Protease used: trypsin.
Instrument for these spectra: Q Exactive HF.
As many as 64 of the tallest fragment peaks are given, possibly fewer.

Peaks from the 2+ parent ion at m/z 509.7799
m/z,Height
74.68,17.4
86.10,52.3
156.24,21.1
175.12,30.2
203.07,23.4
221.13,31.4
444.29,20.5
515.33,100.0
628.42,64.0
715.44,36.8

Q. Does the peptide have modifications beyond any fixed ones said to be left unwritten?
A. Nope.

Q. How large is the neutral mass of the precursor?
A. M = (m/z − 1.00728) × 2 = 1017.545 Da.

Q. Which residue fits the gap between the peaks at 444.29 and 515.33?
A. Observed difference: 71.04. Matching residue: alanine (A). Residue mass: 71.04.

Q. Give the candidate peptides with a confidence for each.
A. SDTSLAAVVR [99%]

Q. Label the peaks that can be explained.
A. [(86.10, "Imm-L/I"), (175.12, "y1"), (203.07, "b2"), (444.29, "y4"), (515.33, "y5"), (628.42, "y6"), (715.44, "y7")]

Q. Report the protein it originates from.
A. Release factor glutamine methyltransferase (prmC, A0AAJ5SLZ5, Microbacterium maritypicum), residues 2 to 11.

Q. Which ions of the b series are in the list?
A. b2.